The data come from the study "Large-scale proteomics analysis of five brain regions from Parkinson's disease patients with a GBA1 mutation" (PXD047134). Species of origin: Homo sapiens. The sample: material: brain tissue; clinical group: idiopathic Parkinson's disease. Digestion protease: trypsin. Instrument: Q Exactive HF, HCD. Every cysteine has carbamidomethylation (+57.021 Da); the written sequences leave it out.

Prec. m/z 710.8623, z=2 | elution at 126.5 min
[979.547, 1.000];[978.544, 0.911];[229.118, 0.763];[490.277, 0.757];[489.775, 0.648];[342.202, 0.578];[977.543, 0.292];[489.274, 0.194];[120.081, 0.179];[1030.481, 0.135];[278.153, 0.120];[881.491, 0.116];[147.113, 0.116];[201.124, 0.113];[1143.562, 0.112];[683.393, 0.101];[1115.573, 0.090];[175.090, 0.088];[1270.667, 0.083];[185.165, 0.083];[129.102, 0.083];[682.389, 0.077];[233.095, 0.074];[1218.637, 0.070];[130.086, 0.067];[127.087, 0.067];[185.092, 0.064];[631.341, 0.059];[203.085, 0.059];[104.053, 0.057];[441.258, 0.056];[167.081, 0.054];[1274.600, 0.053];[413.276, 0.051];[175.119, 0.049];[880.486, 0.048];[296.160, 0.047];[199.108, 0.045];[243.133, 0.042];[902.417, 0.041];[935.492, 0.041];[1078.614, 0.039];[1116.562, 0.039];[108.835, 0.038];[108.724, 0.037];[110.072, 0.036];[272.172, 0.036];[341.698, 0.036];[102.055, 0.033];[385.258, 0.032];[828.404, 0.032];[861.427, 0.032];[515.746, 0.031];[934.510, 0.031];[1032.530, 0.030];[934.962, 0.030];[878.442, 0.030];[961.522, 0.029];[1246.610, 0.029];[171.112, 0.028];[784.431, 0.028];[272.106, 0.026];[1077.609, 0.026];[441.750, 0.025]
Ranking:
1) AMSVMRPEQIMK - 0.70
2) none of these - 0.30
Fragment annotation: y(1) = 147.113 | y(2) = 278.153 | y(8) = 1032.530 | y(10) = 1218.637 | b(2) = 203.085 | b(8) = 902.417 | b(9) = 1030.481 | b(9) 2+ = 515.746 | b(10) = 1143.562 | b(11) = 1274.600 | y(1)-H2O = 129.102 | y(1)-NH3 = 130.086 | b(3)-H2O = 272.106 | a(2) = 175.090 | a(10) = 1115.573 | a(11) = 1246.610 | imm(E) = 102.055 | imm(M) = 104.053